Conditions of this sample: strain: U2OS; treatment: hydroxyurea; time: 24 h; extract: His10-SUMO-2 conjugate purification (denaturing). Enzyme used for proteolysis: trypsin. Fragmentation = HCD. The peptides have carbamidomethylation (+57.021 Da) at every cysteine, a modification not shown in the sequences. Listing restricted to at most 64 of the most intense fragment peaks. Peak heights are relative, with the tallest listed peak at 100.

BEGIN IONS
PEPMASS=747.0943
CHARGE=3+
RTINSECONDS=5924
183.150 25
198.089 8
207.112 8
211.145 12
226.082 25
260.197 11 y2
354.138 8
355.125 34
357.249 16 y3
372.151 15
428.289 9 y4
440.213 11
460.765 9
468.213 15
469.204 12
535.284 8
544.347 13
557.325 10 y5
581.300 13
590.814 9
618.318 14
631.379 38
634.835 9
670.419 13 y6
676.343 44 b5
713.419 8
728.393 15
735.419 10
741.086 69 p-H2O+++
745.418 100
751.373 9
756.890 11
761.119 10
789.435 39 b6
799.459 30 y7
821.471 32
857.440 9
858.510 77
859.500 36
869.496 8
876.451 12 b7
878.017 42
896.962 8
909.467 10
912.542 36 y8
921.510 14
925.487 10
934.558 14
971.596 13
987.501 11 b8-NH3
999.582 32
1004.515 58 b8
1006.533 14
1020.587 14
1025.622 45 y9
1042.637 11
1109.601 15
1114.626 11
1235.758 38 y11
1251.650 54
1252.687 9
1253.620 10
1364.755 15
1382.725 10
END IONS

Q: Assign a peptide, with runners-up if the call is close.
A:
- [+43.0058]-SREIFLSQPILLELEAPLK - high
Further peaks fit a co-eluting peptide: QNEIILRAVCALLNSGGGIIK (3+), giving b3 372.151, y6 544.347, y7 631.379, y8 745.418, y9 858.510